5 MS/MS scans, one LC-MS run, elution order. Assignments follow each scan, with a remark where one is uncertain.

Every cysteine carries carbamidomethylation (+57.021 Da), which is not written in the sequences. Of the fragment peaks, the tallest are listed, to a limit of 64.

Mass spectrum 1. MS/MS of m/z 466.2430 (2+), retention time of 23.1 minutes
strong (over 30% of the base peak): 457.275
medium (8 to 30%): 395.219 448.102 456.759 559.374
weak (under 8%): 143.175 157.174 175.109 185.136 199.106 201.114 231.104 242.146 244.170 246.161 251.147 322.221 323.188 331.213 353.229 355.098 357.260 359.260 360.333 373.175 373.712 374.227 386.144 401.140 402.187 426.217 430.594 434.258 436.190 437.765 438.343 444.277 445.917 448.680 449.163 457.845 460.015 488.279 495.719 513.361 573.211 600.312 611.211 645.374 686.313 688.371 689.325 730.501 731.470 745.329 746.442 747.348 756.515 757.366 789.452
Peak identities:
246.161 → y2 +AR
488.279 → y4 +EL
688.371 → y6 +EA
395.219 → y7^2 +T
373.175 → b4
686.313 → b7 +AEL
757.366 → b8 +A
426.217 → b5-H2O
Rank 1: AATEAELAR - 60%; else VGSEAEAIR - 30%
The fragments do not clearly separate these candidates.

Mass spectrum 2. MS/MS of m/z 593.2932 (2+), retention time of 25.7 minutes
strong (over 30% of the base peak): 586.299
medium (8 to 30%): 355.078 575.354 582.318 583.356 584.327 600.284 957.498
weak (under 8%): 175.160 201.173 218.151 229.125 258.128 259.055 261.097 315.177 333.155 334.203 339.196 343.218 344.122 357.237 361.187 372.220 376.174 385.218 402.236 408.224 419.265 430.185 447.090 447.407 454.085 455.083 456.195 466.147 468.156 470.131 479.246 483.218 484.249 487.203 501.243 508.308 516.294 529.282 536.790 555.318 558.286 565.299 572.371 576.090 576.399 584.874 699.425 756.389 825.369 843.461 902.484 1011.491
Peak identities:
361.187 → y3 +GER
586.299 → y5 +PQ
756.389 → y7 +GI
843.461 → y8 +S
957.498 → y9 +N
479.246 → y9^2
229.125 → b2 +VE
430.185 → b4 +NS
487.203 → b5 +G
600.284 → b6 +I
1011.491 → b10
315.177 → a3
Rank 1: VENSGIPQGER - 99%
Modified residues: none | Molecular formula: C48H80N16O19 | Error: -5.7 ppm | Share of listed intensity explained: 49% | Order not shown by the fragments: V1-E2, P7-Q8, G9-E10

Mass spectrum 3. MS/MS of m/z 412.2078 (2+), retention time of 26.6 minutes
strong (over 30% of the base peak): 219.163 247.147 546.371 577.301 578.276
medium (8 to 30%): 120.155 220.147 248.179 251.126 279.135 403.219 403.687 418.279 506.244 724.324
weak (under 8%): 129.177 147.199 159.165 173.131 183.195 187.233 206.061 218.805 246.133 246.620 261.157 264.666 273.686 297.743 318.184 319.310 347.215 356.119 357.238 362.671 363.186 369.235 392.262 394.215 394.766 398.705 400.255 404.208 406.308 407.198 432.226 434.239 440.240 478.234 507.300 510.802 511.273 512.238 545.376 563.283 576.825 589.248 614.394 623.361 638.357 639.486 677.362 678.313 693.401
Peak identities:
261.157 → y2 +NK
506.244 → y4 +NM
362.671 → y6^2 +FA
247.147 → b2 +VF
318.184 → b3 +A
432.226 → b4 +N
563.283 → b5 +M
Rank 1: VFANMNK - 99%
Modified residues: none | Molecular formula: C36H58N10O10S | Error: -5.8 ppm | Share of listed intensity explained: 14% | Order not shown by the fragments: N6-K7

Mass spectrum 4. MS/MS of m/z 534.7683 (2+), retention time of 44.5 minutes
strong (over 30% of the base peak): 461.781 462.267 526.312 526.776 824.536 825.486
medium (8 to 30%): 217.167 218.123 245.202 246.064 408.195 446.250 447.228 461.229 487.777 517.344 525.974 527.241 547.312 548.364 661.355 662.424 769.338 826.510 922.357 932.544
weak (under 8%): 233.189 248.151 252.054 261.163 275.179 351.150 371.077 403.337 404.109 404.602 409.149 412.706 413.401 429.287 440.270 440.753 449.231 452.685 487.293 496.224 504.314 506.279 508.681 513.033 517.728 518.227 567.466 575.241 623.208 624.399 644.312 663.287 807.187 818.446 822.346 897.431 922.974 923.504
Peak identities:
248.151 → y2 +TK
446.250 → y4 +PT
547.312 → y5 +T
661.355 → y6 +N
412.706 → y7^2 +Y
461.229 → y8^2 +P
408.195 → b3 +FPY
644.312 → y6-NH3
Rank 1: FPYNTPTTK - 90%
Modified residues: none | Molecular formula: C50H73N11O15 | Error: -6.3 ppm | Share of listed intensity explained: 10% | Order not shown by the fragments: P6-T7, T8-K9

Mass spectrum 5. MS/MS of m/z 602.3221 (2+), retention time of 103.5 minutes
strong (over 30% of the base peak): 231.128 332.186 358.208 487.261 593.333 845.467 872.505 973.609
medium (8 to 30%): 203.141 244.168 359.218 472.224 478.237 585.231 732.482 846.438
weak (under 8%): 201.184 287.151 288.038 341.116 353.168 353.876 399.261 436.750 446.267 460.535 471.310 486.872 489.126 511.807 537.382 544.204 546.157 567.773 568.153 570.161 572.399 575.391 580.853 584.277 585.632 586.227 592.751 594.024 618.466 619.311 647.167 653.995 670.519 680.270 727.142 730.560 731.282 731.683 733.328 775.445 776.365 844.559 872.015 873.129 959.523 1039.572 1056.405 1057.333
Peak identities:
446.267 → y3 +WIK
775.445 → y6 +LSE
872.505 → y7 +P
436.750 → y7^2
487.261 → y8^2 +T
1039.572 → b9-H2O
593.333 → precursor-H2O^2
Rank 1: MVTPLSEWIK - 60%

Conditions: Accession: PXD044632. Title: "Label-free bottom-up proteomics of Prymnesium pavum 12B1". Sample origin: Prymnesium parvum. Sample details: strain: 12B1; material: lyophilized cell pellet; extract: tryptic peptides (urea/SDS lysate). The peptides result from digestion with trypsin. The instrument was Orbitrap Fusion, and the fragmentation method was CID.